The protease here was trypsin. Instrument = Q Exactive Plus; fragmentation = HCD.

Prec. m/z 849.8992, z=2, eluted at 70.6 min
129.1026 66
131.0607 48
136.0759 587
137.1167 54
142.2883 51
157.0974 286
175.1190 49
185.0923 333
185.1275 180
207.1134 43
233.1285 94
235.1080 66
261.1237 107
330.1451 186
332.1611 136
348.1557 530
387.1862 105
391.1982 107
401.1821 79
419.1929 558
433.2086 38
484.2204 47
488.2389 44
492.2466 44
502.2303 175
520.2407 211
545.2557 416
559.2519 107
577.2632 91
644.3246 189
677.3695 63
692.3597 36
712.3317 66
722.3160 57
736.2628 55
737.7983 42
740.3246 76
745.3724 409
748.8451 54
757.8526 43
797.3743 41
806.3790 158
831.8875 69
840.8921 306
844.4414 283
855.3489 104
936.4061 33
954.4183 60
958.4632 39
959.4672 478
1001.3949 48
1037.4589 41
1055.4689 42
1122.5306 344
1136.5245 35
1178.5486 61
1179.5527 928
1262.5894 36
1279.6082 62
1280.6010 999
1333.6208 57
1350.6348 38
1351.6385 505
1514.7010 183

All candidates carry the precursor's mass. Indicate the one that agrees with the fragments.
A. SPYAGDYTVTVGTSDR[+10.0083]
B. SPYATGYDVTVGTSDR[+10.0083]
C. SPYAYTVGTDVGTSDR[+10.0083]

SPYATGYDVTVGTSDR[+10.0083], labeled B.

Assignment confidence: high
Assignments: 1280.6010 (y12) | 1179.5527 (y11) | 136.0759 (Imm-Y) | 419.1929 (b4) | 348.1557 (b3) | 1351.6385 (y13) | 959.4672 (y9) | 545.2557 (y5) | 745.3724 (y7) | 1122.5306 (y10) | 185.0923 (b2) | 840.8921 (prec-H2O^2+) | 157.0974 (a2) | 844.4414 (y8) | 520.2407 (b5) | 644.3246 (y6) | 330.1451 (b3-H2O) | 1514.7010 (y14) | 185.1275 (y1) | 502.2303 (b5-H2O) | 806.3790 (y15^2+) | 332.1611 (int(PYA)) | 391.1982 (a4) | 559.2519 (b6-H2O) | 261.1237 (int(PY)) | 387.1862 (y3) | 855.3489 (b8) | 233.1285 (int(PY-CO)) | 577.2632 (b6) | 401.1821 (b4-H2O) | 740.3246 (b7) | 235.1080 (int(YA)) | 712.3317 (a7) | 954.4183 (b9) | 1333.6208 (y13-H2O) | 722.3160 (b7-H2O) | 748.8451 (y14-H2O^2+) | 492.2466 (a5) | 488.2389 (y4) | 757.8526 (y14^2+) | 207.1134 (int(YA-CO)) | 1055.4689 (b10) | 797.3743 (y15-H2O^2+) | 1037.4589 (b10-H2O) | 433.2086 (int(PYAT)) | 1262.5894 (y12-H2O) | 1136.5245 (b11-H2O) | 936.4061 (b9-H2O)